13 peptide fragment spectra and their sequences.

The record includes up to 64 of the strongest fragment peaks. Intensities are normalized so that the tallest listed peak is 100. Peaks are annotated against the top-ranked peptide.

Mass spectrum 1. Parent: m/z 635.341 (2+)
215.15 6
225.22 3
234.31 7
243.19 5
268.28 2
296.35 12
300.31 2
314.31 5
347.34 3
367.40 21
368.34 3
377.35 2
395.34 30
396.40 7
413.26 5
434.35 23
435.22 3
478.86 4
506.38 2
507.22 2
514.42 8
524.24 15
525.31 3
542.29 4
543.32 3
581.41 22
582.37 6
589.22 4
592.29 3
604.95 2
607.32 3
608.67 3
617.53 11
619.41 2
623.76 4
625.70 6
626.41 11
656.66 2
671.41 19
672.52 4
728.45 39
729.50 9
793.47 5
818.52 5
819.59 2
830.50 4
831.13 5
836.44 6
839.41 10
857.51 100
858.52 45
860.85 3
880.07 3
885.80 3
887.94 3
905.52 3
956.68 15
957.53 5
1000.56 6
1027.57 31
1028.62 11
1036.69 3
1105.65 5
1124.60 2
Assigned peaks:
215.15: a2
225.22: b2-H2O
234.31: y2
243.19: b2
296.35: b3-H2O
314.31: b3
347.34: y3
395.34: b4-H2O
396.40: b4-H2O 13C
413.26: b4
434.35: y4
435.22: y4 13C
478.86: y8^2
514.42: y9^2 or a5
524.24: b5-H2O
525.31: b5-H2O 13C
542.29: b5
581.41: y5
582.37: y5 13C
626.41: precursor-H2O^2
671.41: b6-H2O
672.52: b6-H2O 13C
728.45: y6
729.50: y6 13C
818.52: b7-H2O
819.59: b7-H2O 13C
836.44: b7
839.41: y7-H2O
857.51: y7
858.52: y7 13C
905.52: b8-H2O
956.68: y8
957.53: y8 13C
1027.57: y9
1028.62: y9 13C
1036.69: b9
1105.65: b10-H2O
Best candidate: EIAVEFFSLSK
Match probability: 99%
Stretches of unproven order: E1-I2, S10-K11

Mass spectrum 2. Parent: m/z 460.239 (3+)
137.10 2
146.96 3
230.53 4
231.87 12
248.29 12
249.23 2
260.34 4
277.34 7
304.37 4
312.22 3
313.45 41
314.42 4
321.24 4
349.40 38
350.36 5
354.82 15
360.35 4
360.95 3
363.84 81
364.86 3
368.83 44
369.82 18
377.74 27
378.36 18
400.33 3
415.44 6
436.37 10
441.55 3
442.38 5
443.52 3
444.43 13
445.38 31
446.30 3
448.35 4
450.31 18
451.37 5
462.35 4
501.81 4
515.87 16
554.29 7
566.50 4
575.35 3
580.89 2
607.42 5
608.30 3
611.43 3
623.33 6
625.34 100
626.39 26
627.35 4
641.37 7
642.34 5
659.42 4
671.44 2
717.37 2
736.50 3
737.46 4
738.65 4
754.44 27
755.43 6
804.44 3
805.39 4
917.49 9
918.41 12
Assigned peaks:
231.87: y4^2
248.29: y2
313.45: y5^2
321.24: b6^2
349.40: y3
350.36: y3 13C
368.83: b7-H2O^2
377.74: b7^2
444.43: y4-H2O
445.38: y4-NH3
446.30: y4-NH3 13C
450.31: b8-H2O^2
462.35: y4
515.87: b9^2
554.29: b5
566.50: b10^2
607.42: y5-H2O
623.33: b6-H2O
625.34: y5
626.39: y5 13C
641.37: b6
754.44: b7
755.43: b7 13C
917.49: b8
Best candidate: GLHMDSLYITTK
Match probability: 99%
Stretches of unproven order: G1-D5, T11-K12

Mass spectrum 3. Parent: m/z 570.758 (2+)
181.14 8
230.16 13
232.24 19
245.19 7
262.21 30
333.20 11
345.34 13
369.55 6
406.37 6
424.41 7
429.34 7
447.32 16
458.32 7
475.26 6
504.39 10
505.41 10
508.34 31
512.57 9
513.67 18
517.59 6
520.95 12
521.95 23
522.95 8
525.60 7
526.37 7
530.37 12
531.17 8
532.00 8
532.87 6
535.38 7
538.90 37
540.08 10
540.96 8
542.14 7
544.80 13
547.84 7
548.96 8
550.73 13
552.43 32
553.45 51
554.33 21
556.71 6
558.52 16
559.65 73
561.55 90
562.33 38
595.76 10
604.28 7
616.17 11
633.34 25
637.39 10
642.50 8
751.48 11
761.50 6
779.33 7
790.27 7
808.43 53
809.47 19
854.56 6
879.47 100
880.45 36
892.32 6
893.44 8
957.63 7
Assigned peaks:
232.24: y2
245.19: b2-NH3
262.21: b2
333.20: b3
345.34: y3
504.39: b5
508.34: y4
561.55: precursor-H2O^2
633.34: b6
637.39: y5
751.48: y6
779.33: b7-NH3
808.43: y7
809.47: y7 13C
879.47: y8
880.45: y8 13C
Best candidate: NM(ox)AGNEYLGR
Match probability: 99%
Stretches of unproven order: N1-M2, G9-R10

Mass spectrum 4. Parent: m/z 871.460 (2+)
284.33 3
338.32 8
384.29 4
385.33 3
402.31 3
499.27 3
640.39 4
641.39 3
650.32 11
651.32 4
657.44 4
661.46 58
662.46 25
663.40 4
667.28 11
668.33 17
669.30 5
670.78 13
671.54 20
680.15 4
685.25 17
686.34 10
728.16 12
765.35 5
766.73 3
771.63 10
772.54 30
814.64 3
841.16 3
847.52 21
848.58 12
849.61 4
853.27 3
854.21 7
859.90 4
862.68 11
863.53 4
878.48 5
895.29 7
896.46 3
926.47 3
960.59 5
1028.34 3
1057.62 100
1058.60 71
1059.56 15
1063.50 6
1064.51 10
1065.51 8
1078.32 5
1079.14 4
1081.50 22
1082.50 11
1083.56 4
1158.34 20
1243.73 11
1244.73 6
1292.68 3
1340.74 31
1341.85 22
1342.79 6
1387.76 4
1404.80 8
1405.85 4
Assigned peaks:
338.32: y2
384.29: b4-H2O
402.31: b4
499.27: b5
657.44: a6
661.46: y5
662.46: y5 13C
667.28: b6-H2O
668.33: b6-NH3
669.30: b6-NH3 13C
670.78: y10^2
685.25: b6
686.34: b6 13C
728.16: y11^2
765.35: b7-NH3
771.63: y12^2
847.52: y6
848.58: y6 13C
862.68: precursor-H2O^2
878.48: b8-NH3
895.29: b8
896.46: b8 13C
960.59: y7
1057.62: y8
1058.60: y8 13C
1063.50: b9-H2O
1064.51: b9-NH3
1065.51: b9-NH3 13C
1081.50: b9
1082.50: b9 13C
1243.73: y9
1244.73: y9 13C
1340.74: y10
1341.85: y10 13C
1387.76: b12-NH3
1404.80: b12
1405.85: b12 13C
Best candidate: AESNPWPLWPLIYR
Match probability: 99%
Stretches of unproven order: A1-E2, P10-I12, Y13-R14

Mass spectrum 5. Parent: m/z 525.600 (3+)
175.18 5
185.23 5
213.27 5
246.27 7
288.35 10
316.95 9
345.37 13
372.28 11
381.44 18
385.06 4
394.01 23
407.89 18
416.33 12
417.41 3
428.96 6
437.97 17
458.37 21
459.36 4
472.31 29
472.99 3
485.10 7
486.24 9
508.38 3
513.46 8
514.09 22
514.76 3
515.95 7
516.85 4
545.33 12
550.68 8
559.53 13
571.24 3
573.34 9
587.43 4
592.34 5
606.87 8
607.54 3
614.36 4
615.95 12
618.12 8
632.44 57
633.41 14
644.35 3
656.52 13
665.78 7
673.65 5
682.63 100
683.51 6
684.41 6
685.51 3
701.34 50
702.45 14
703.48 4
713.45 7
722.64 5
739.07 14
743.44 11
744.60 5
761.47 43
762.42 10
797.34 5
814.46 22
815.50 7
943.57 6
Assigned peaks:
175.18: y1
246.27: b2
288.35: y2
316.95: y5^2
345.37: b3
372.28: y6-H2O^2
381.44: y6^2
407.89: b7^2
416.33: y3
417.41: y3 13C
437.97: y7^2
458.37: b4
459.36: b4 13C
472.31: b8^2
515.95: b9^2
545.33: y4 or a5
559.53: y9^2
573.34: b5
606.87: y10-H2O^2
615.95: y10^2
632.44: y5
633.41: y5 13C
644.35: b11^2
656.52: y11-H2O^2
722.64: y12^2
743.44: y6-H2O
744.60: y6-H2O 13C
761.47: y6
762.42: y6 13C
814.46: b7
815.50: b7 13C
943.57: b8
Best candidate: MNVIDQIESEQLR
Match probability: 99%
Stretches of unproven order: none

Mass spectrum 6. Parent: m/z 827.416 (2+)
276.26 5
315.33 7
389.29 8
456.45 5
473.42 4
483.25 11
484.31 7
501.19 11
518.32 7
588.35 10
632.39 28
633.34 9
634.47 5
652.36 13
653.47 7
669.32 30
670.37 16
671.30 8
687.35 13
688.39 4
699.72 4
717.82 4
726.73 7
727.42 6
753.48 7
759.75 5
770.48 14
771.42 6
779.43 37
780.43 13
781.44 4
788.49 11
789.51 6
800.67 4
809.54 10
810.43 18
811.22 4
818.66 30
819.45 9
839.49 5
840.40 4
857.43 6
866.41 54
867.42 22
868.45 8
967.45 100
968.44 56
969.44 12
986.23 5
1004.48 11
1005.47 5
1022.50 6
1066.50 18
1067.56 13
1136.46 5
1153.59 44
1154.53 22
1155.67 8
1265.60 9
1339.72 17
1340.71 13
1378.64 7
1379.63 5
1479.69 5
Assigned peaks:
276.26: y2
389.29: y3
483.25: b4-H2O
501.19: b4
518.32: y4
588.35: b5
632.39: y5
633.34: y5 13C
669.32: b6-H2O
687.35: b6
688.39: b6 13C
770.48: b7-H2O
779.43: y6
780.43: y6 13C
788.49: b7
789.51: b7 13C
818.66: precursor-H2O^2
857.43: b8-H2O
866.41: y7
867.42: y7 13C
967.45: y8
968.44: y8 13C
1004.48: b9-H2O
1022.50: b9
1066.50: y9
1067.56: y9 13C
1136.46: b10
1153.59: y10
1154.53: y10 13C
1265.60: b11
1339.72: y11
1340.71: y11 13C
1378.64: b12
1379.63: b12 13C
1479.69: b13
Best candidate: SNIWSVTSFNELTR
Match probability: 99%
Stretches of unproven order: S1-I3

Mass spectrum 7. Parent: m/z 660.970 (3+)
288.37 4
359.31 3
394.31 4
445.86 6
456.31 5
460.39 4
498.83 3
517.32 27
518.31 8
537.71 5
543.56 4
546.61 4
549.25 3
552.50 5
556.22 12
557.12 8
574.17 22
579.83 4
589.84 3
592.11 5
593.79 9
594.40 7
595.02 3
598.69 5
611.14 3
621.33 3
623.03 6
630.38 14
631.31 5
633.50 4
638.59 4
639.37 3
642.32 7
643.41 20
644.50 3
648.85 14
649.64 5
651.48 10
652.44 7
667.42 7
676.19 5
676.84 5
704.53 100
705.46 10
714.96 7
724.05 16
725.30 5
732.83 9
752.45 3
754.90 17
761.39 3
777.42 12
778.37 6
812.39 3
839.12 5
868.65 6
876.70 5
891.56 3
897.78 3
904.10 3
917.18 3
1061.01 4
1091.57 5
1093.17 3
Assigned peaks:
460.39: y4
517.32: y5
518.31: y5 13C
556.22: b6-H2O
574.17: b6
593.79: b11-H2O^2
630.38: y6
631.31: y6 13C
643.41: a7
704.53: y12^2
724.05: b13-H2O^2
732.83: b13^2
754.90: y13^2
777.42: y7
778.37: y7 13C
1091.57: b10
Best candidate: GDDANTPQYEIM(ox)IGDVAR
Match probability: 99%
Stretches of unproven order: G1-N5, P7-E10, D15-R18

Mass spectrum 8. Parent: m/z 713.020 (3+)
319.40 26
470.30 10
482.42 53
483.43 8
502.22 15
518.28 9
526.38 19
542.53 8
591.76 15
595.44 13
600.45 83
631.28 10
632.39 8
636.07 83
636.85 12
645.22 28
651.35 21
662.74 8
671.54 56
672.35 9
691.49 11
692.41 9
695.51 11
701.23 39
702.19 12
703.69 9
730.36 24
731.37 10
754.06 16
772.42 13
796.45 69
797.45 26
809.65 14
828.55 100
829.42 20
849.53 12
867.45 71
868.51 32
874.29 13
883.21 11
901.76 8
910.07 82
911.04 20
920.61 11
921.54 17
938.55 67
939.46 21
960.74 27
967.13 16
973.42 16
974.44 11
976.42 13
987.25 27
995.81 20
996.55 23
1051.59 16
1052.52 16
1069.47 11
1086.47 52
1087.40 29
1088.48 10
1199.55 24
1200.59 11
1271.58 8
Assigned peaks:
482.42: y4
483.43: y4 13C
502.22: b4
526.38: y10^2
595.44: y5
600.45: b10^2
631.28: b5
636.07: b11^2
671.54: b12^2
730.36: b6
731.37: b6 13C
754.06: y14^2
796.45: y7
797.45: y7 13C
809.65: y15-H2O^2
828.55: b15^2
849.53: y8-H2O
867.45: y8
868.51: y8 13C
883.21: y16^2
901.76: b16-NH3^2
910.07: b16^2
921.54: y9-NH3
938.55: y9
939.46: y9 13C
960.74: b17^2
973.42: b8
974.44: b8 13C
987.25: b18-H2O^2
1051.59: y10
1086.47: b9
1087.40: b9 13C
1199.55: b10
1200.59: b10 13C
Best candidate: ADWEEVNEIIAASNIYTAK
Match probability: 99%
Stretches of unproven order: A1-W3, N7-E8, S13-N14, A18-K19

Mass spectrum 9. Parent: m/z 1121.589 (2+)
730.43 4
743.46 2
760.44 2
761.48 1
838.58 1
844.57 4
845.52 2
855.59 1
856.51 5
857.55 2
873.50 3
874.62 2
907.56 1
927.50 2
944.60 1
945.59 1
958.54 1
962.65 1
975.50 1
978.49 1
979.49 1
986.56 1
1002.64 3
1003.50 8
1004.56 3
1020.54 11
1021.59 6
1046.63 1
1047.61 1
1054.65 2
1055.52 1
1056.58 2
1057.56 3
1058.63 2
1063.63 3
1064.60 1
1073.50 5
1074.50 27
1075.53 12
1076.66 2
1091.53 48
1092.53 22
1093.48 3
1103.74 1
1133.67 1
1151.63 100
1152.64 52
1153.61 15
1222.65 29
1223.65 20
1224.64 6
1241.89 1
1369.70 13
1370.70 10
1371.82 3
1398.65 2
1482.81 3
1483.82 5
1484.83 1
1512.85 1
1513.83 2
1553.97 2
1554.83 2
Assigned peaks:
730.43: y6
743.46: b7-NH3
844.57: y7
845.52: y7 13C
856.51: b8-NH3
857.55: b8-NH3 13C
873.50: b8
874.62: b8 13C
1002.64: b9-H2O
1003.50: b9-NH3
1004.56: b9-NH3 13C
1020.54: b9
1021.59: b9 13C
1063.63: a10
1073.50: b10-H2O
1074.50: b10-NH3
1075.53: b10-NH3 13C
1091.53: b10
1092.53: b10 13C
1151.63: y10
1152.64: y10 13C
1222.65: y11
1223.65: y11 13C
1369.70: y12
1370.70: y12 13C
1482.81: y13
1553.97: y14
1554.83: y14 13C
Best candidate: GNFQELALFAPPINPMDLVR
Match probability: 99%
Stretches of unproven order: G1-L6, P11-I13, P15-R20

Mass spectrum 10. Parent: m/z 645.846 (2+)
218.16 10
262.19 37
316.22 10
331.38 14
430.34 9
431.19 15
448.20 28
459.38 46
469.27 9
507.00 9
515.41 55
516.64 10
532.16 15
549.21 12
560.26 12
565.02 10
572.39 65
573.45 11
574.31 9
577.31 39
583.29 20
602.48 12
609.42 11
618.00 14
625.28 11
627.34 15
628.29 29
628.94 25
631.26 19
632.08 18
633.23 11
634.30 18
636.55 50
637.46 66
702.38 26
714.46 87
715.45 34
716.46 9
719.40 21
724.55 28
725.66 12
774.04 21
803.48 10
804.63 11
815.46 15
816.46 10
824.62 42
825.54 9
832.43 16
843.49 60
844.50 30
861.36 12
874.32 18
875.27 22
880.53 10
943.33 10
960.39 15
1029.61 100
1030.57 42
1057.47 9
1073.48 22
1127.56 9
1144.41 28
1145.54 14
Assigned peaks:
218.16: y2
262.19: b2
331.38: y3
430.34: b3-H2O
431.19: b3-NH3
448.20: b3
459.38: y4
515.41: y9^2
549.21: a4
560.26: b4-NH3
572.39: y5
573.45: y5 13C
577.31: b4
631.26: b5-NH3
636.55: precursor-H2O^2
702.38: b6-NH3
714.46: y7
715.45: y7 13C
719.40: b6
815.46: b7-NH3
832.43: b7
843.49: y8
844.50: y8 13C
960.39: b8
1029.61: y9
1030.57: y9 13C
1073.48: b9
1127.56: b10-NH3
1144.41: b10
1145.54: b10 13C
Best candidate: FNWEAALQLAK
Match probability: 99%
Stretches of unproven order: F1-N2

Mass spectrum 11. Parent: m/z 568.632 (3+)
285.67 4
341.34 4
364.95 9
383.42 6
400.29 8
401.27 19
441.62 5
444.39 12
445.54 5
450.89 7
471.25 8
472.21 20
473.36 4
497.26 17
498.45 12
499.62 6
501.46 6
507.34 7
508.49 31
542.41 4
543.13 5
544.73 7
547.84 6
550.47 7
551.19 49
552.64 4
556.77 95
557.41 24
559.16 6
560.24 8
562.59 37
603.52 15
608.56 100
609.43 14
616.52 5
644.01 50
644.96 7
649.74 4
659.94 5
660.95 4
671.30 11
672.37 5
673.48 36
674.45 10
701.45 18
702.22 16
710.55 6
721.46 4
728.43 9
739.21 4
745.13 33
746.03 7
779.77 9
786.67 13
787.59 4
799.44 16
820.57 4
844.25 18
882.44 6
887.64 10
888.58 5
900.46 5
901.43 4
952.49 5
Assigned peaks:
364.95: b8-H2O^2
401.27: b4-NH3
444.39: y8^2
472.21: b5-NH3
473.36: b5-NH3 13C
497.26: y15^3
501.46: y4
508.49: y10^2
560.24: b6
562.59: precursor-H2O^3
608.56: y12^2
616.52: y5
644.01: y13^2
671.30: b7-H2O
673.48: y6
674.45: y6 13C
701.45: y14^2
728.43: b8-H2O
745.13: y15^2
779.77: b16^2 or y16-H2O^2
786.67: y7
787.59: y7 13C
799.44: b9-H2O
887.64: y8
888.58: y8 13C
900.46: b10-H2O
Best candidate: QSSDAAEGATLGDLLKK
Match probability: 99%
Stretches of unproven order: Q1-S2, G8-A9, L14-K17

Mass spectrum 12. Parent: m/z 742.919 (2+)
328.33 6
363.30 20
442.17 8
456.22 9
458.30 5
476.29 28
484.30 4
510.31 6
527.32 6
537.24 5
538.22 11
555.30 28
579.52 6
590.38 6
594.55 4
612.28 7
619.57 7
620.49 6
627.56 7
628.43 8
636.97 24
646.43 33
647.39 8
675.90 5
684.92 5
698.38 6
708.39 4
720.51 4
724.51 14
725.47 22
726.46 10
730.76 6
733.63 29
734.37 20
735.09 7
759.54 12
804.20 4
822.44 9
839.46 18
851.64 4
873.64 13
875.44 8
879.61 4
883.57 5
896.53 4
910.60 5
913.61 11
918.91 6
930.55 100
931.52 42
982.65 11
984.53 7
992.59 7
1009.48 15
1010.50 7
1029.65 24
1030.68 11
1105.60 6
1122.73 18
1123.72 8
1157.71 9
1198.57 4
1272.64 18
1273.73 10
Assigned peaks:
328.33: b3
363.30: y3
456.22: b4
458.30: y4-H2O
476.29: y4
527.32: a5
538.22: b5-NH3
555.30: b5
579.52: y11^2
612.28: b6
628.43: y6-H2O
636.97: y12^2
646.43: y6
647.39: y6 13C
708.39: b7-H2O
726.46: b7
759.54: y7
822.44: b8-NH3
839.46: b8
873.64: y8
879.61: b9-NH3
896.53: b9
913.61: y9-NH3
930.55: y9
931.52: y9 13C
992.59: b10-NH3
1009.48: b10
1010.50: b10 13C
1029.65: y10
1030.68: y10 13C
1105.60: b11-NH3
1122.73: b11
1123.72: b11 13C
1157.71: y11
1272.64: y12
1273.73: y12 13C
Best candidate: VIDQVGNLGILSEK
Match probability: 99%
Stretches of unproven order: V1-I2, S12-K14

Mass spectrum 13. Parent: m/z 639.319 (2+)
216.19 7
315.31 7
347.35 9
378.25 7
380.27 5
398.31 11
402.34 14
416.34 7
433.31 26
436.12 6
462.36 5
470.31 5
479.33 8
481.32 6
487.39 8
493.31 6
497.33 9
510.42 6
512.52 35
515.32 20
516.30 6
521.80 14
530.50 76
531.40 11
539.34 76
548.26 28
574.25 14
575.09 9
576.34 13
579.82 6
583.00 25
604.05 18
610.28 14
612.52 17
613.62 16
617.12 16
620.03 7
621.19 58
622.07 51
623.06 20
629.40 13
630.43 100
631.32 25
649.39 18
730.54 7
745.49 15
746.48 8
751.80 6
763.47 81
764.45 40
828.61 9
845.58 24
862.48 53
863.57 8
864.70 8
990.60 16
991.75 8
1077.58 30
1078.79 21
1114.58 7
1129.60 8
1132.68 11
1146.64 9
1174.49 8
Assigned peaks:
398.31: b4-H2O
433.31: y4
487.39: a5
497.33: b5-H2O
515.32: b5
516.30: b5 13C
530.50: y10-H2O^2
539.34: y10^2
548.26: y5
583.00: y11^2
629.40: b6
630.43: precursor-H2O^2
649.39: y6
730.54: b7
745.49: y7-H2O
763.47: y7
764.45: y7 13C
862.48: y8
863.57: y8 13C
990.60: y9
991.75: y9 13C
1077.58: y10
1114.58: b11-NH3
1146.64: y11-H2O
Best candidate: ISSQVNTDSAQK
Match probability: 99%
Stretches of unproven order: S9-K12

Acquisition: Species in the dataset: Bathymodiolus thermophilus and Bathymodiolus azoricus. Sample conditions: material: gill tissue. Digest: trypsin. MS2 resolution: low (0.5 m/z tolerance).